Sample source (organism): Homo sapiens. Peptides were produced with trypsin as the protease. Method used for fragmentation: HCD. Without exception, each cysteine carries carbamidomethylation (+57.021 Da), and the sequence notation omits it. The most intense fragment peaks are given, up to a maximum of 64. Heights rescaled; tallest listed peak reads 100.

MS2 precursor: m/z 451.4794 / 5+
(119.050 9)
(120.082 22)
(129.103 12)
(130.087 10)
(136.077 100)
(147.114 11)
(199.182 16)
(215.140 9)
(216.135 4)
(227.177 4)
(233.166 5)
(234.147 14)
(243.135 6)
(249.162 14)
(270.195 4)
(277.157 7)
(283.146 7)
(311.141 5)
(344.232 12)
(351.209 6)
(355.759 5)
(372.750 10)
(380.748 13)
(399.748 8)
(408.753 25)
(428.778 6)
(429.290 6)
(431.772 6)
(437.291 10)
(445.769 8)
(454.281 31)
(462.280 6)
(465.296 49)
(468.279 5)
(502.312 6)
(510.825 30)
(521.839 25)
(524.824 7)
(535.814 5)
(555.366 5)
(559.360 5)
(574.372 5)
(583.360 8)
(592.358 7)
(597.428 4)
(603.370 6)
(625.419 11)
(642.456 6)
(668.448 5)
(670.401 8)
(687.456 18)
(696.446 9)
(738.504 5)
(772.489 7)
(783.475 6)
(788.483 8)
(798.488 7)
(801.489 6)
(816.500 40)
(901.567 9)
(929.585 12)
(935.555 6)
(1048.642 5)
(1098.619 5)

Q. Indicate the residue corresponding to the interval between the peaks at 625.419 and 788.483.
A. A difference of 163.064 is observed; it matches tyrosine (Y), residue mass 163.063.

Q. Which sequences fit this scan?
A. {"RLKNLYFLYLIELRALSK": "confident"}

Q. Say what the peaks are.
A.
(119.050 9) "?"
(120.082 22) "F immonium"
(129.103 12) "y1-H2O+"
(130.087 10) "y1-NH3+"
(136.077 100) "Y immonium"
(147.114 11) "y1+"
(199.182 16) "internal LI-CO"
(215.140 9) "internal IE-CO"
(216.135 4) "y2-H2O+"
(227.177 4) "internal LI"
(233.166 5) "?"
(234.147 14) "y2+"
(243.135 6) "internal IE"
(249.162 14) "internal LY-CO"
(270.195 4) "b2+"
(277.157 7) "internal LY"
(283.146 7) "internal YF-CO"
(311.141 5) "internal YF"
(344.232 12) "y6++"
(351.209 6) "?"
(355.759 5) "?"
(372.750 10) "?"
(380.748 13) "?"
(399.748 8) "y7-H2O++"
(408.753 25) "y7++"
(428.778 6) "?"
(429.290 6) "?"
(431.772 6) "?"
(437.291 10) "?"
(445.769 8) "?"
(454.281 31) "?"
(462.280 6) "?"
(465.296 49) "y8++"
(468.279 5) "b7++"
(502.312 6) "?"
(510.825 30) "?"
(521.839 25) "y9++"
(524.824 7) "b8++"
(535.814 5) "?"
(555.366 5) "?"
(559.360 5) "?"
(574.372 5) "y5+"
(583.360 8) "?"
(592.358 7) "?"
(597.428 4) "a5+"
(603.370 6) "y10++"
(625.419 11) "b5+"
(642.456 6) "?"
(668.448 5) "?"
(670.401 8) "?"
(687.456 18) "y6+"
(696.446 9) "?"
(738.504 5) "?"
(772.489 7) "?"
(783.475 6) "?"
(788.483 8) "b6+"
(798.488 7) "y7-H2O+"
(801.489 6) "?"
(816.500 40) "y7+"
(901.567 9) "?"
(929.585 12) "y8+"
(935.555 6) "b7+"
(1048.642 5) "b8+"
(1098.619 5) "?"

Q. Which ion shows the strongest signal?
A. Ion Y immonium is the peak at m/z 136.077: the immonium ion of tyrosine.

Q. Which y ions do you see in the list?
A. y1, y2, y5, y6, y7, y8, y9 and y10.

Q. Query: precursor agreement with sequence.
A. The m/z should be 451.4755 in theory, so the error is +8.7 ppm.